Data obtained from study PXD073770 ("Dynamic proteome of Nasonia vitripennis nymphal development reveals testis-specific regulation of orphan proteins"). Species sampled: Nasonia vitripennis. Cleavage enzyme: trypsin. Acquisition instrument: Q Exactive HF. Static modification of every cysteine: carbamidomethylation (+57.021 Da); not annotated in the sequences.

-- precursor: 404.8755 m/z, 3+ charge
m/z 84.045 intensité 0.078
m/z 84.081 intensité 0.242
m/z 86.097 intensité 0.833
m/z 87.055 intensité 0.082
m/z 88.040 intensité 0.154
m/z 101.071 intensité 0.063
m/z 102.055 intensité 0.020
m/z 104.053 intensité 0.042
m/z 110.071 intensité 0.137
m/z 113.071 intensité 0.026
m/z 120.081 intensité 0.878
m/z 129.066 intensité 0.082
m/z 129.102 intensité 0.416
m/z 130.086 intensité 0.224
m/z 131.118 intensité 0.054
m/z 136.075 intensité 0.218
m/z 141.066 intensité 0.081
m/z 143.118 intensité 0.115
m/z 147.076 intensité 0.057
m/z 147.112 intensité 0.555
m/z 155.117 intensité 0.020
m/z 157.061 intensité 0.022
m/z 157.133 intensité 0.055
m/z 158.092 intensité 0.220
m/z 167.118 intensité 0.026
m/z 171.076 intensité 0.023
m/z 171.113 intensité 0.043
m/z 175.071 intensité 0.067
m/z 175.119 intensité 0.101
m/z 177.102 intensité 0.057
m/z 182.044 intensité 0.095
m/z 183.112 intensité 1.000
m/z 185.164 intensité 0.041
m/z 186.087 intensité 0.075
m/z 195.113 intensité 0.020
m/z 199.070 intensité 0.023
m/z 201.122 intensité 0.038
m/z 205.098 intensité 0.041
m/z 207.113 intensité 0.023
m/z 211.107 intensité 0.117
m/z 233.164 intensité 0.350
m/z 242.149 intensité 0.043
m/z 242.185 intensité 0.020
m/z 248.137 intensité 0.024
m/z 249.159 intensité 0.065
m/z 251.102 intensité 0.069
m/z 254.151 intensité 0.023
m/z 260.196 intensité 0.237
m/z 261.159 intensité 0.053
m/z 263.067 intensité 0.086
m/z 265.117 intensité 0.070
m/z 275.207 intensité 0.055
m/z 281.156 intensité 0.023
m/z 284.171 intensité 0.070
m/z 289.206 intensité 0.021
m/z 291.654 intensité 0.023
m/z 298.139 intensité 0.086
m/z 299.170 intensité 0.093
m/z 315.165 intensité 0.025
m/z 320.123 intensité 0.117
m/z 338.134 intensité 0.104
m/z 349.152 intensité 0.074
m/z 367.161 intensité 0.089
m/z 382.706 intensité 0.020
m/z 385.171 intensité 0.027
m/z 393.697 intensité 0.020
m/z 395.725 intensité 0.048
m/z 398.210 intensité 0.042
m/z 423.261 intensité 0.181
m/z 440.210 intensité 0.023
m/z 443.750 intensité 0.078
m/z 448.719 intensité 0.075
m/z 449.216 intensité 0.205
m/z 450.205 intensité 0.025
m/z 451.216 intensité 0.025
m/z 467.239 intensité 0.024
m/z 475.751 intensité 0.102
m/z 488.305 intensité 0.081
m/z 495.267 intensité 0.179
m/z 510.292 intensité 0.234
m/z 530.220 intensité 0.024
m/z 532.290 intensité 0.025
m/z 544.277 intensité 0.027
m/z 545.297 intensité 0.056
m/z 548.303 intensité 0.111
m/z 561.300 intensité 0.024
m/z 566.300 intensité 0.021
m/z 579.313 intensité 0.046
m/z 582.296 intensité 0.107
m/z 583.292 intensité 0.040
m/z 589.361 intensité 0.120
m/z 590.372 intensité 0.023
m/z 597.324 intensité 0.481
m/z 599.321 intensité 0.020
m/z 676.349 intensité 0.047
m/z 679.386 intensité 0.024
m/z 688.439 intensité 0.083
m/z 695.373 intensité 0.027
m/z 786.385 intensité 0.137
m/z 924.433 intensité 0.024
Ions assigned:
* 84.045 = immonium Q-NH3
* 84.081 = immonium K-NH3
* 86.097 = immonium L/I
* 87.055 = a1
* 101.071 = immonium Q
* 110.071 = immonium H
* 120.081 = immonium F
* 129.102 = y1-H2O
* 130.086 = y1-NH3
* 147.112 = y1
* 158.092 = a2
* 186.087 = b2
* 248.137 = y4(2+)
* 281.156 = b3-H2O
* 284.171 = y2
* 291.654 = y5(2+)
* 299.170 = b3
* 393.697 = y7(2+)
* 398.210 = y3
* 448.719 = y8-H2O(2+)
* 449.216 = y8-NH3(2+)
* 495.267 = y4
* 582.296 = y5
* 786.385 = y7
Peptide: NALQGFSPNHK
Est. probability: 0.99
Alternatives: -
Modifications: none; Chemical formula: C53H81N17O16; Calculated monoisotopic mass: 1211.6047 Da; Matched intensity: 43%; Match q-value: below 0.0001; Neutral mass: 1211.605 Da